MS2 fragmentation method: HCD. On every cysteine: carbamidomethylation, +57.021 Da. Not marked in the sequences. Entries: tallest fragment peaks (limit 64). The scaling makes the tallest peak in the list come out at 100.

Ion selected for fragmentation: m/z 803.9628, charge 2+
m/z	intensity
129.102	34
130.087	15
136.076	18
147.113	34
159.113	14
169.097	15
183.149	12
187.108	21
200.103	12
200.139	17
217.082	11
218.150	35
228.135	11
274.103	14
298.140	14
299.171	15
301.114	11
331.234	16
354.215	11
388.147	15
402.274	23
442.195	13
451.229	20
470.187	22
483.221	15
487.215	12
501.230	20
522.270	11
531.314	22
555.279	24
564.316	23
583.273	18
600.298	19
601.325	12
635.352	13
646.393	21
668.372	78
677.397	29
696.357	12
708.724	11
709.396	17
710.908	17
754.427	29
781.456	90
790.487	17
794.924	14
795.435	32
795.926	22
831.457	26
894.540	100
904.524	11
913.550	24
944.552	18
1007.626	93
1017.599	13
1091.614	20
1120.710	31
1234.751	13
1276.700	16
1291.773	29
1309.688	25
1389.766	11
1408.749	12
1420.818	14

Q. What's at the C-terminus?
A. It is lysine (K).

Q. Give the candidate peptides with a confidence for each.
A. VSEGNLLLLHEALAK (99%)

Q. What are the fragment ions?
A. [(129.102, "y1-H2O"), (130.087, "y1-NH3"), (147.113, "y1"), (159.113, "a2"), (169.097, "b2-H2O"), (187.108, "b2"), (200.139, "y2-H2O"), (217.082, "internal SE"), (218.150, "y2"), (228.135, "internal NL"), (274.103, "internal SEG"), (298.140, "b3-H2O"), (301.114, "internal EGN"), (331.234, "y3"), (388.147, "internal SEGN"), (402.274, "y4"), (451.229, "internal LHEA"), (470.187, "b5-NH3"), (487.215, "b5"), (531.314, "y5"), (583.273, "b6-NH3"), (600.298, "b6"), (646.393, "y12++"), (668.372, "y6"), (696.357, "b7-NH3"), (710.908, "y13++"), (754.427, "y14++"), (781.456, "y7"), (894.540, "y8"), (1007.626, "y9"), (1120.710, "y10"), (1234.751, "y11"), (1276.700, "b12"), (1291.773, "y12"), (1389.766, "b13"), (1420.818, "y13")]

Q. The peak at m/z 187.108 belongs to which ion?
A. The peak at m/z 187.108 is assigned to b2, which represents the first 2 residues (VS), charge 1+.

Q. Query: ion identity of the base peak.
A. Assignment for m/z 894.540: y8, i.e. the last 8 residues (LLHEALAK), charge 1+.